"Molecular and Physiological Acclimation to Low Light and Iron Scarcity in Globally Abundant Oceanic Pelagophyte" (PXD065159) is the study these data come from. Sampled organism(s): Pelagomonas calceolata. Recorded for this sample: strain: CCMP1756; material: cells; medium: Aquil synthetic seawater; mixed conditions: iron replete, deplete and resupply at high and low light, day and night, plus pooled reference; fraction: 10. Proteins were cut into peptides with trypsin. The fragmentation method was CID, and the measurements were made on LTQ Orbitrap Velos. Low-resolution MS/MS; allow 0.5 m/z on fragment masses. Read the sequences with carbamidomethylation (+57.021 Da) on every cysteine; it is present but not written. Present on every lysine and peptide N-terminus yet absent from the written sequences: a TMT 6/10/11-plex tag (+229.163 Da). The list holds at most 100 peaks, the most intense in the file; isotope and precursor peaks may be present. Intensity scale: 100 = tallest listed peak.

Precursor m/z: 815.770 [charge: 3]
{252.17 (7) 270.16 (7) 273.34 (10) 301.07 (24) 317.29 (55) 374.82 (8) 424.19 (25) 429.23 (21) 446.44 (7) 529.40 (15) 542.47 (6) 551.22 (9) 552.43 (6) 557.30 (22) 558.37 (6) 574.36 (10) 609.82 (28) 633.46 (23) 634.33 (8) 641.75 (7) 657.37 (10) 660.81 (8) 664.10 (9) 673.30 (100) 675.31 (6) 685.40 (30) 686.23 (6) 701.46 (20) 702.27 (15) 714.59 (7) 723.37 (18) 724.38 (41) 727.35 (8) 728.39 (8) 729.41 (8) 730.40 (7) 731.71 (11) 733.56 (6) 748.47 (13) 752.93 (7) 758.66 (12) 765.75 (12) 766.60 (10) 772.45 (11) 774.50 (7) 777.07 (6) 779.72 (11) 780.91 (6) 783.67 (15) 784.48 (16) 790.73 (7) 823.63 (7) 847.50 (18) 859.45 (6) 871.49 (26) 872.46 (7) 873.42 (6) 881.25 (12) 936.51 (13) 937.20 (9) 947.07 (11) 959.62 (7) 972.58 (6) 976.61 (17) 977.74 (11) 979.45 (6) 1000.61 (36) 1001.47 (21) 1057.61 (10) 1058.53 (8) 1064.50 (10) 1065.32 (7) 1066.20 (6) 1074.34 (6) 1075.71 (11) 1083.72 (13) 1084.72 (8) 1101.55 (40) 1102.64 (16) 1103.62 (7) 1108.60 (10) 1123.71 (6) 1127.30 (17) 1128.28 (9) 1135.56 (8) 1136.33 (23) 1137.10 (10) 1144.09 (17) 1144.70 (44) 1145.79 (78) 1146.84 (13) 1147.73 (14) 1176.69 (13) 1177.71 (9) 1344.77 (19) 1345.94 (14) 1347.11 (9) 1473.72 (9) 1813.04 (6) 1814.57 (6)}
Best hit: AQQQDAETPATVEVDKTR
Probability correct: 99%
Runners-up: none found
Modifications: only the fixed ones; Elemental formula: C97[13C]8H175N27[15N]2O37; Calculated monoisotopic mass: 2444.2913 Da; Explained intensity: 50%; Backbone bonds with an ion: 15 of 17; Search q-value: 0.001; Species: Pelagomonas calceolata; Order not shown by the fragments: P9-A10, K16-T17
Identified fragments:
301.07 → b1+
317.29 → y3++
374.82 → y4++
429.23 → b2+
557.30 → b3+
558.37 → b3+ M+1
633.46 → y3+
634.33 → y3+ M+1
657.37 → a4+
664.10 → y10-H2O++
673.30 → y10++ or y16+++
685.40 → b4+
686.23 → b4+ M+1
714.59 → y11-H2O++
723.37 → y11++
748.47 → y4+
772.45 → a5+
823.63 → y13++
847.50 → y5+
871.49 → b6+
872.46 → b6+ M+1
881.25 → y14++
959.62 → y6-NH3+
972.58 → a7+
976.61 → y6+
977.74 → y6+ M+1
1000.61 → b7+
1001.47 → b7+ M+1
1057.61 → y7-H2O+
1058.53 → y7-H2O+ M+1
1075.71 → y7+
1101.55 → b8+
1102.64 → b8+ M+1
1127.30 → b17-H2O++
1136.33 → b17++
1176.69 → y8+
1177.71 → y8+ M+1
1344.77 → y10+
1345.94 → y10+ M+1
1813.04 → b15+